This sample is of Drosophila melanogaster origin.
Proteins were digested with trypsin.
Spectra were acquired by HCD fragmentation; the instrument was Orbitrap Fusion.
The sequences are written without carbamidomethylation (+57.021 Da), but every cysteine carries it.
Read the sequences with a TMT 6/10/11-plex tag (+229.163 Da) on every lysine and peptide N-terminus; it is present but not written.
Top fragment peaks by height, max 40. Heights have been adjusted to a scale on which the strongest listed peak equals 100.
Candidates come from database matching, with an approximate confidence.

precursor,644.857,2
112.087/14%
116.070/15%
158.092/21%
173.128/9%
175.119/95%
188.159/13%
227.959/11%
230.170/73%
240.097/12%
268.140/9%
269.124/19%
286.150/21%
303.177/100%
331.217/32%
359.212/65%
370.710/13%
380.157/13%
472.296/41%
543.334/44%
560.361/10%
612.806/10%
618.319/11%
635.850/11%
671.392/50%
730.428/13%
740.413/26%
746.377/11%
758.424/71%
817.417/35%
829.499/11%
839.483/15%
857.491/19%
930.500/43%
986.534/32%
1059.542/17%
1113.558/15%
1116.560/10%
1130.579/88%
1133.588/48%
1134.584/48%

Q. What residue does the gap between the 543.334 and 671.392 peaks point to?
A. With a residue mass of 128.059, glutamine (Q) matches the gap of 128.058.

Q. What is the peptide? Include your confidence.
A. ELAQSVEQR (prob. 0.99)

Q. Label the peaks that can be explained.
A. {"112.087": "imm(R-17)", "158.092": "y1-17", "175.119": "y1", "230.170": "whole tag", "286.150": "y2-17", "303.177": "y2", "331.217": "a1", "359.212": "b1", "472.296": "b2", "543.334": "b3", "618.319": "y5", "635.850": "precursor-18^2", "671.392": "b4", "730.428": "a5", "740.413": "b5-18", "746.377": "y6", "758.424": "b5", "817.417": "y7", "829.499": "a6", "839.483": "b6-18", "857.491": "b6", "930.500": "y8", "986.534": "b7"}

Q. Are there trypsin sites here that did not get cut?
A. No.

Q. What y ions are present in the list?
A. y1, y2, y5, y6, y7 and y8.